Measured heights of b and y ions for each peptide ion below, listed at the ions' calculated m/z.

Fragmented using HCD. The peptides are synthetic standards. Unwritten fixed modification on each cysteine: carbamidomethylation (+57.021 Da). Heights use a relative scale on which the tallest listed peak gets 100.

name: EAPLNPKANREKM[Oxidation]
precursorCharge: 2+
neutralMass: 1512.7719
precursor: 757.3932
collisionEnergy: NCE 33
mz: [166.053, 201.087, 294.148, 298.140, 411.224, 495.263, 525.267, 552.285, 608.827, 657.353, 674.870, 692.872, 764.372, 892.467, 989.520, 1103.563, 1216.647]
intensity: [3, 9, 3, 9, 4, 12, 7, 21, 4, 100, 18, 13, 15, 3, 75, 16, 3]
ion: ["y1", "b2", "y2", "b3", "b4", "y8++", "b5", "y9++", "y10++", "y11++", "b12++", "y12++", "y6", "y7", "y8", "y9", "y10"]

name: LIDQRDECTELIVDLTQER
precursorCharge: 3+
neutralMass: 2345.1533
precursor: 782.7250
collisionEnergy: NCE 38
mz: [175.119, 227.175, 304.162, 342.202, 432.220, 435.719, 515.735, 533.268, 566.259, 626.362, 630.780, 646.352, 741.389, 761.379, 860.447, 870.432, 973.531, 1002.986, 1030.462, 1060.500, 1086.615, 1131.510, 1260.552, 1373.637, 1486.721]
intensity: [29, 22, 7, 3, 13, 2, 4, 30, 3, 4, 6, 73, 6, 78, 100, 13, 41, 4, 8, 7, 16, 6, 42, 18, 3]
ion: ["y1", "b2", "y2", "b3", "y3", "b7++", "b8++", "y4", "b9++", "b5", "b10++", "y5", "b6", "y6", "y7", "b7", "y8", "y16++", "b8", "y17++", "y9", "b9", "b10", "b11", "b12"]

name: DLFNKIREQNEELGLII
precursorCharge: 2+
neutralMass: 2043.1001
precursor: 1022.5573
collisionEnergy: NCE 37
mz: [132.102, 229.118, 245.186, 376.187, 490.230, 572.809, 618.325, 629.831, 694.352, 731.409, 758.873, 815.415, 843.926, 887.510, 1016.552, 1144.611, 1258.654, 1313.706, 1387.696, 1516.739]
intensity: [5, 100, 43, 38, 14, 7, 11, 21, 44, 18, 67, 15, 35, 17, 11, 12, 9, 7, 4, 6]
ion: ["y1", "b2", "y2", "b3", "b4", "b9++", "b5", "b10++", "b11++", "b6", "b12++", "b13++", "b14++", "b7", "b8", "b9", "b10", "y11", "b11", "b12"]

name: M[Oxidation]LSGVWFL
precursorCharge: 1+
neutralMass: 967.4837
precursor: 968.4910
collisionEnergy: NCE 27
mz: [261.127, 279.170, 348.159, 405.180, 465.250, 504.249, 564.318, 621.340, 690.328, 708.372, 837.396]
intensity: [32, 6, 14, 27, 21, 100, 2, 2, 64, 7, 38]
ion: ["b2", "y2", "b3", "b4", "y3", "b5", "y4", "y5", "b6", "y6", "b7"]

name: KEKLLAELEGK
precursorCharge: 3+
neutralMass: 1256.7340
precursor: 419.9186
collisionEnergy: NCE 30
mz: [147.113, 204.134, 223.634, 250.166, 258.145, 306.708, 323.674, 333.177, 342.226, 386.240, 406.747, 446.261, 463.289, 499.324, 500.806, 556.322, 565.327, 575.304, 612.408, 646.341, 683.445, 759.425, 812.488, 872.509, 925.572]
intensity: [16, 100, 5, 4, 13, 8, 2, 43, 2, 9, 5, 69, 4, 18, 8, 14, 11, 68, 9, 89, 4, 19, 11, 10, 4]
ion: ["y1", "y2", "y4++", "b4++", "b2", "b5++", "y6++", "y3", "b6++", "b3", "b7++", "y4", "b8++", "b4", "y9++", "b10++", "y10++", "y5", "b5", "y6", "b6", "y7", "b7", "y8", "b8"]

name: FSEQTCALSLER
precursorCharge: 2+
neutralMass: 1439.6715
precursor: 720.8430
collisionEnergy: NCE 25
mz: [175.119, 235.108, 304.162, 364.150, 417.246, 424.718, 475.242, 492.209, 504.278, 539.271, 593.257, 603.793, 617.362, 647.309, 688.399, 753.287, 824.324, 848.429, 937.408, 949.477, 1024.440, 1077.536, 1206.578, 1266.567, 1293.610]
intensity: [17, 25, 22, 13, 23, 2, 5, 26, 100, 16, 15, 19, 45, 12, 48, 4, 6, 77, 8, 90, 2, 34, 16, 1, 8]
ion: ["y1", "b2", "y2", "b3", "y3", "y7++", "y8++", "b4", "y4", "y9++", "b5", "y10++", "y5", "y11++", "y6", "b6", "b7", "y7", "b8", "y8", "b9", "y9", "y10", "b11", "y11"]

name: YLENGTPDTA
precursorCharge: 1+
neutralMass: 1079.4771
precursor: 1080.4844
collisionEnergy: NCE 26
mz: [277.155, 403.182, 406.197, 504.230, 520.240, 577.262, 678.309, 804.337, 890.389]
intensity: [9, 100, 6, 17, 11, 10, 47, 10, 7]
ion: ["b2", "y4", "b3", "y5", "b4", "b5", "b6", "y8", "b8"]

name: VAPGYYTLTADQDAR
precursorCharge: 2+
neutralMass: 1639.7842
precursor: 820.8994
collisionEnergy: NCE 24
mz: [171.113, 175.119, 246.156, 488.250, 489.242, 604.269, 651.314, 658.810, 675.306, 735.847, 771.365, 776.353, 889.437, 990.485, 1153.548, 1316.612, 1373.633, 1470.686]
intensity: [2, 1, 3, 3, 3, 4, 2, 1, 7, 100, 6, 12, 6, 11, 9, 2, 2, 3]
ion: ["b2", "y1", "y2", "b5", "y4", "y5", "b6", "y11++", "y6", "y13++", "y14++", "y7", "y8", "y9", "y10", "y11", "y12", "y13"]

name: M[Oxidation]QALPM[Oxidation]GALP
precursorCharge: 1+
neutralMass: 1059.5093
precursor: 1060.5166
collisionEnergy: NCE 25
mz: [276.101, 347.138, 460.222, 557.275, 601.301, 704.311, 714.385, 761.332, 832.369, 945.453]
intensity: [7, 17, 20, 3, 100, 6, 7, 6, 28, 77]
ion: ["b2", "b3", "b4", "b5", "y6", "b6", "y7", "b7", "b8", "b9"]

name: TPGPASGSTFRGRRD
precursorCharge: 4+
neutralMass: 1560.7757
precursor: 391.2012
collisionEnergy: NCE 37
mz: [134.045, 199.108, 256.129, 290.146, 351.185, 380.195, 403.874, 436.225, 455.232, 497.762, 503.268, 526.273, 569.789, 605.308, 682.345]
intensity: [6, 25, 11, 16, 6, 28, 28, 31, 8, 6, 69, 38, 69, 100, 11]
ion: ["y1", "b2", "b3", "y2", "y9+++", "y10+++", "y11+++", "y12+++", "y13+++", "y8++", "y4", "y9++", "y10++", "y11++", "y13++"]

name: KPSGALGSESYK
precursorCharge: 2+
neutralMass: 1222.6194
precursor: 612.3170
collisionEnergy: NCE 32
mz: [147.113, 226.155, 310.176, 313.187, 397.208, 441.246, 457.733, 526.251, 548.269, 554.330, 613.283, 670.304, 783.388, 827.426, 854.425, 911.447, 914.458, 998.479, 1077.521, 1095.532]
intensity: [36, 30, 14, 2, 17, 4, 2, 2, 47, 9, 3, 25, 17, 13, 8, 23, 15, 66, 23, 100]
ion: ["y1", "b2", "y2", "b3", "y3", "b5", "b10++", "y4", "y11++", "b6", "y5", "y6", "y7", "b9", "y8", "y9", "b10", "y10", "b11", "y11"]

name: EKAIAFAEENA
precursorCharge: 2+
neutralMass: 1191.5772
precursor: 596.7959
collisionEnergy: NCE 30
mz: [204.098, 258.145, 329.182, 333.140, 366.208, 430.729, 442.266, 462.183, 513.303, 532.275, 533.220, 552.272, 660.372, 680.289, 731.409, 751.326, 860.451, 989.494, 1103.537]
intensity: [100, 39, 50, 29, 5, 6, 57, 16, 31, 4, 21, 4, 50, 15, 43, 13, 54, 49, 6]
ion: ["y2", "b2", "b3", "y3", "b7++", "b8++", "b4", "y4", "b5", "y10++", "y5", "b10++", "b6", "y6", "b7", "y7", "b8", "b9", "b10"]

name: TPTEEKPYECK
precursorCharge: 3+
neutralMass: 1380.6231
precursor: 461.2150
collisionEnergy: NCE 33
mz: [147.113, 199.108, 300.155, 307.143, 348.655, 412.702, 429.198, 436.186, 477.223, 538.251, 541.745, 558.241, 592.269, 599.249, 640.795, 686.336, 696.302, 824.397, 953.440, 1082.482, 1183.530]
intensity: [12, 26, 2, 47, 34, 7, 6, 24, 9, 1, 30, 3, 77, 25, 24, 1, 100, 19, 13, 6, 5]
ion: ["y1", "b2", "b3", "y2", "y5++", "y6++", "b4", "y3", "y7++", "b9++", "y8++", "b5", "y9++", "y4", "y10++", "b6", "y5", "y6", "y7", "y8", "y9"]

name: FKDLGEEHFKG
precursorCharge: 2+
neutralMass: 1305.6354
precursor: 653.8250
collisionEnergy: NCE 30
mz: [204.134, 276.171, 351.203, 391.198, 478.727, 488.262, 504.282, 552.261, 580.291, 616.309, 617.304, 746.347, 803.368, 916.452, 956.447, 1031.479, 1103.516]
intensity: [29, 60, 16, 34, 6, 19, 6, 6, 42, 26, 11, 6, 44, 35, 35, 100, 15]
ion: ["y2", "b2", "y3", "b3", "b8++", "y4", "b4", "b9++", "y10++", "b10++", "y5", "y6", "y7", "y8", "b8", "y9", "b9"]